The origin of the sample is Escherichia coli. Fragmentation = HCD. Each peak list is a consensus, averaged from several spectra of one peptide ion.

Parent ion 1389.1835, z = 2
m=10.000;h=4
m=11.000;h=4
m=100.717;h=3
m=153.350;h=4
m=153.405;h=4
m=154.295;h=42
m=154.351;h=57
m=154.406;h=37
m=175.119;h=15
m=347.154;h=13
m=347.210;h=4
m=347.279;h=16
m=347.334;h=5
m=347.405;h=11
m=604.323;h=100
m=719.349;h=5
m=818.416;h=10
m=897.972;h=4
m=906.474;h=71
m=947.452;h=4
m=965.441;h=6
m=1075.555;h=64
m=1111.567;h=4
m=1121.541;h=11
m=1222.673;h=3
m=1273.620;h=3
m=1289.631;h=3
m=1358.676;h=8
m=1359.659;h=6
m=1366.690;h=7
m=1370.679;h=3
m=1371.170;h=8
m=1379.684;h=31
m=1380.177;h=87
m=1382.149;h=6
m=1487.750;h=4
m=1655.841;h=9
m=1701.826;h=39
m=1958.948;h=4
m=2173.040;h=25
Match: VMGFIGGTSDRPAPISDKEVDAIMN[Deamidated]R, probability 70% / VMGFIGGTSDR[Deamidated]PAPISDKEVDAIMNR, probability 15%
Taxon: Escherichia coli
Labelled peaks, assuming the first: 175.119 is y1, 965.441 is b10, 1121.541 is b11, 1289.631 is b13, 1380.177 is p-H2O(2+), 1701.826 is b17, 1958.948 is b19